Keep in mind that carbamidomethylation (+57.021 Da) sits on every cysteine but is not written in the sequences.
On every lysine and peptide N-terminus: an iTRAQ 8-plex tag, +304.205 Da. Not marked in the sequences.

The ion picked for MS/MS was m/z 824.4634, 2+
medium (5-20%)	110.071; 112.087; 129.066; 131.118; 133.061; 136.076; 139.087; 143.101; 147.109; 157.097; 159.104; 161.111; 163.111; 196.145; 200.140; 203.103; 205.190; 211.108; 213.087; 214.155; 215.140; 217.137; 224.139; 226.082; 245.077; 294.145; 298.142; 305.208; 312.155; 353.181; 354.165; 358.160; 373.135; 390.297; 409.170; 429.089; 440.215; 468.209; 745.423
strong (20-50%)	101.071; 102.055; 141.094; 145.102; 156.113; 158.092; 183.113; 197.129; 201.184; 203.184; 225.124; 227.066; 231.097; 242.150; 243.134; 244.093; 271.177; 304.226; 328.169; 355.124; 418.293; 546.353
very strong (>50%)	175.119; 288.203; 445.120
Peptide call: LQLEDQVTELR
Confidence in the match: secure
Modified residues: only the fixed ones
Elemental formula: C64[13C]7H122N19[15N]O24
Monoisotopic mass: 1646.9146 Da
Cleavages seen: 5 of 10
Protein: Calcium-binding and coiled-coil domain-containing protein 1 (Calcoco1, Q66HR5)
Order not shown by the fragments: L3-D5, Q6-E9
Peak annotations: 175.119 [y1] | 288.203 [y2] | 745.423 [y6] | 418.293 [b1] | 546.353 [b2] | 158.092 [y1-NH3] | 271.177 [y2-NH3] | 390.297 [a1] | 355.124 [internal-EDQ-H2O] | 358.160 [internal-LED] | 373.135 [internal-EDQ] | 101.071 [immonium Q] | 102.055 [immonium E] | 112.087 [immonium R-NH3] | 305.208 [tag ion]

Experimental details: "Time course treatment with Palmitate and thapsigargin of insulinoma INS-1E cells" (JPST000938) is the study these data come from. The specimen is from Rattus rattus. Recorded for this sample: material: INS-1E insulinoma cells; strain: INS-1E. Proteolytic enzyme: trypsin. Instrument: LTQ Orbitrap Velos, HCD.